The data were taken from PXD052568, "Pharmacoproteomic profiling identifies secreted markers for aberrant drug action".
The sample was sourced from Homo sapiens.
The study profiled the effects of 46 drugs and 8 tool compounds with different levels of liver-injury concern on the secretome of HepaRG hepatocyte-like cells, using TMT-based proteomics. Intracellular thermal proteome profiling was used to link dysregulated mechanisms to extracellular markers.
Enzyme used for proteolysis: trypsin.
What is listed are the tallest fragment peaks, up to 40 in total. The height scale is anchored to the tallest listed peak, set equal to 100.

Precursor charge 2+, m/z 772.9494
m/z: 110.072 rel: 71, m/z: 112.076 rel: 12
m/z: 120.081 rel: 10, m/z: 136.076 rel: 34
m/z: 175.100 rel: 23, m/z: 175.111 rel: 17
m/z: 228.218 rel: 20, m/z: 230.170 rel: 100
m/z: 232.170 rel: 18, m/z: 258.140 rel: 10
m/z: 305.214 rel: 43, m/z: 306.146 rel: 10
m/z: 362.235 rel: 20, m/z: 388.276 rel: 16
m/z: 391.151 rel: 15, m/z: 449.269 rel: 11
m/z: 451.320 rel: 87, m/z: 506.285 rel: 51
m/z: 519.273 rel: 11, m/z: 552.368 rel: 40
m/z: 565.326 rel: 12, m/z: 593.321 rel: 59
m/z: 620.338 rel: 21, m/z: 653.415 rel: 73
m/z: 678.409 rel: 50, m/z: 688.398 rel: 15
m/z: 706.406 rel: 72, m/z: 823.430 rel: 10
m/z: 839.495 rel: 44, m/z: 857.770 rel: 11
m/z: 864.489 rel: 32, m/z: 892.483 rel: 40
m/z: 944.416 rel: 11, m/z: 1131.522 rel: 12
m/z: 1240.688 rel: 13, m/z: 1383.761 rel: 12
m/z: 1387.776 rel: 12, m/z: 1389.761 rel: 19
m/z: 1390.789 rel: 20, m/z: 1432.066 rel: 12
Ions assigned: 451.320 (y1+ +K[+304.2071]); 552.368 (y2+ +T); 653.415 (y3+ +T); 839.495 (y4+ +W); 362.235 (b1+ +[+304.2071]-G); 449.269 (b2+ +S); 506.285 (b3+ +G); 593.321 (b4+ +S); 706.406 (b5+ +L); 892.483 (b6+ +W); 688.398 (b5-H2O+); 565.326 (a4+); 678.409 (a5+); 864.489 (a6+); 305.214 (cleaved tag)
ID: [+304.2071]-GSGSLWTTK[+304.2071]
ID confidence: very high
Share of listed intensity explained: 55%
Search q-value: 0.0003
From protein: Equilibrative nucleoside transporter 3 (SLC29A3, Q9BZD2)
Organism: Homo sapiens
Precursor neutral mass: 1543.884 Da
Stretches of unproven order: none